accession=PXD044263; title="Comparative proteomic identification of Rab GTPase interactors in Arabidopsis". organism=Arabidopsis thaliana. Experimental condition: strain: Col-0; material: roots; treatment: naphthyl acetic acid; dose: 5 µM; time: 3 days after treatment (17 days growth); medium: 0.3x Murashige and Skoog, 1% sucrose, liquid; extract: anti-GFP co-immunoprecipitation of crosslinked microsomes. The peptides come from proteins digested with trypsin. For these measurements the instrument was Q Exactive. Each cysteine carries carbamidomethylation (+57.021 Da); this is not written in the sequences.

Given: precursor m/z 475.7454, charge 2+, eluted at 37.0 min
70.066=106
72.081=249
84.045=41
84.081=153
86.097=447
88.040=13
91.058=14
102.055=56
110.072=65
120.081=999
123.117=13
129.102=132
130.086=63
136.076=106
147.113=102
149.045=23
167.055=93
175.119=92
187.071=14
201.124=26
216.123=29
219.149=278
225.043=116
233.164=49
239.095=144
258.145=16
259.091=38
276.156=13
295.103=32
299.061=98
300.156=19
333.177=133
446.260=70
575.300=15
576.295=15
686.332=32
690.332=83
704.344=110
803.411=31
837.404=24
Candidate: FVEEIGEK (0.99)
Modified residues: none; Monoisotopic mass: 949.4757 Da; Precursor error: +0.6 ppm; Explained intensity: 73%; Bonds covered: 7 of 7; Observed mass: 949.476 Da
Annotated peaks:
imm V	72.081
imm E-18	84.045
imm K-17	84.081
imm L/I	86.097
imm E	102.055
imm F	120.081
y1-18	129.102
y1-17	130.086
y1	147.113
GE internal	187.071
a2	219.149
y2-18	258.145
EE internal	259.091
y2	276.156
EIG internal	300.156
y3	333.177
y4	446.260
y5	575.300
y6-18	686.332
y6	704.344
y7	803.411